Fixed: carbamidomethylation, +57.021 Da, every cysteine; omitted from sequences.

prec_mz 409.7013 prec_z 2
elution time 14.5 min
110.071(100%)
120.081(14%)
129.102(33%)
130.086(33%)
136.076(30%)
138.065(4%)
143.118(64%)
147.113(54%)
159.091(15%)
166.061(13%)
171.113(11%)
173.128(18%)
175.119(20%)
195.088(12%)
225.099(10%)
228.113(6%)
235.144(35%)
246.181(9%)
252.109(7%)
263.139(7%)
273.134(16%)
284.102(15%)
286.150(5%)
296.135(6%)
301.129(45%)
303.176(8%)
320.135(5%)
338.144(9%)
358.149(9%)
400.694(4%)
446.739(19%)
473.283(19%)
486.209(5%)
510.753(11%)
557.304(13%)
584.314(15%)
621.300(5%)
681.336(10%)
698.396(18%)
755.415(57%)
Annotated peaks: 147.113 -> y1, 681.336 -> y6, 225.099 -> b2, 486.209 -> b5, 129.102 -> y1-H2O, 130.086 -> y1-NH3, 400.694 -> p-H2O^2+, 301.129 -> int(GGW), 110.071 -> immonium H, 120.081 -> immonium F, 159.091 -> immonium W
Top hit: HSFGGWK, probable
Chemical formula: C39H51N11O9 | Error: +1.1 ppm | Share of listed intensity explained: 41% | Bond coverage: 4 of 6 | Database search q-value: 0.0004 | Neutral mass: 817.388 Da | Cleavage: one end was not made by the enzyme | Order not fixed by the main ion series: F3-G5

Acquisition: Digestion of the proteins employed trypsin. Fragmentation: HCD; instrument: Q Exactive.